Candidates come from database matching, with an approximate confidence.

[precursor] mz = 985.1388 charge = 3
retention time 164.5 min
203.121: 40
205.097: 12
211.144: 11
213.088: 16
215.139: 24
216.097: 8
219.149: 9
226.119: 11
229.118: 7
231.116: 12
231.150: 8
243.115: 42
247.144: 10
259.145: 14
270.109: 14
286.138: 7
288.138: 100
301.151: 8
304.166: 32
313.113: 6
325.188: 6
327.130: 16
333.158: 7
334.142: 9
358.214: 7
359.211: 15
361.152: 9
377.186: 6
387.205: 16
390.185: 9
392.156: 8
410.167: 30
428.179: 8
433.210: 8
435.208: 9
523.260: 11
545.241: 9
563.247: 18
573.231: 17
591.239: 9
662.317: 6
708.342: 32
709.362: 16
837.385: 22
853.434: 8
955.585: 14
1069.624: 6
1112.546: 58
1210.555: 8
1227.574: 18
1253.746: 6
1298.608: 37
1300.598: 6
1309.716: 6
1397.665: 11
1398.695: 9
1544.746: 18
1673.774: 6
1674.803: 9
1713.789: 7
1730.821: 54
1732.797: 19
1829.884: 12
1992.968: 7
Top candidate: GVMVFPDGGTYVGEFVADKFEGQGQYR (near certain, 99%)
PTMs: none; Formula: C134H193N33O41S; Order not shown by the fragments: G1-M3, P6-Y11, K19-F20, G22-Q23, G24-R27
Assigned peaks: 523.26 -> y_4; 708.34 -> y_6; 837.39 -> y_7; 1112.55 -> y_9; 1227.57 -> y_10; 1298.61 -> y_11; 1397.67 -> y_12; 1544.75 -> y_13; 1673.77 -> y_14; 1730.82 -> y_15; 1829.88 -> y_16; 1210.56 -> y_22(2+); 288.14 -> b_3; 387.21 -> b_4; 1713.79 -> y_15-NH3; 359.21 -> a_4; 203.12 -> int VM-CO; 213.09 -> int PD; 216.10 -> int GGT; 219.15 -> int VF-CO; 231.12 -> int VM; 247.14 -> int VF; 270.11 -> int PDG; 286.14 -> int VGE; 327.13 -> int PDGG; 334.14 -> int GEF; 428.18 -> int PDGGT; 433.21 -> int VGEF; 591.24 -> int PDGGTY

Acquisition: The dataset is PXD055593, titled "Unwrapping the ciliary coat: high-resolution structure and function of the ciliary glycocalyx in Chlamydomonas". Sample: Chlamydomonas reinhardtii. Sample details: strain: M32; genotype: wild type; material: isolated cilia. The proteins were cleaved with trypsin. Instrument: Q Exactive HF (fragmentation by HCD).